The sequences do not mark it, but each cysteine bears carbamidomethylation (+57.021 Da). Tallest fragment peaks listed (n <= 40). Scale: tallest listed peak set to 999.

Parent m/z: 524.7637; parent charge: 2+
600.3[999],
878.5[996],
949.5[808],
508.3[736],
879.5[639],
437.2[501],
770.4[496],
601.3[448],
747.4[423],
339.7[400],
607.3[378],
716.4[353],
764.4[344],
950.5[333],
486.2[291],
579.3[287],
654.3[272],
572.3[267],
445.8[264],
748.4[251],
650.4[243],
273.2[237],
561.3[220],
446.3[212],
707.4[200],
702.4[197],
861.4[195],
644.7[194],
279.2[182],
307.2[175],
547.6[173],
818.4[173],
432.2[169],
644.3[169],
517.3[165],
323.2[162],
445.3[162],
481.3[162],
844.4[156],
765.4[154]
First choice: VANGQHYFL (0.99)
PTMs: none
Formula: C49H69N13O13
Mass error: -0.9 ppm
Cleavages seen: 7 of 8
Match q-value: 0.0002
Protein match: Co-chaperone protein SBA1 (SBA1, P28707)
Measured neutral mass: 1047.513 Da
Termini: one end was not made by the enzyme
Peaks accounted for:
y2 +FL 279.2
y4 +HY 579.3
y5 +Q 707.4
y6 +G 764.4
y7 +N 878.5
y8 +A 949.5
b6 607.3
b7 +Y 770.4
y4-H2O 561.3
y7-NH3 861.4
y6 M+1 765.4
y7 M+1 879.5
y8 M+1 950.5

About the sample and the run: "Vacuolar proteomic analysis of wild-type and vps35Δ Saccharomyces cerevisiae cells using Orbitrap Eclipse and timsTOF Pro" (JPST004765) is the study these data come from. This one is from Saccharomyces cerevisiae. Conditions of this sample: strain: BY4741; material: isolated vacuoles; genotype: wild type; time: stationary phase. Digestion: trypsin. Fragments were measured at unit resolution, so match them within 0.5 m/z.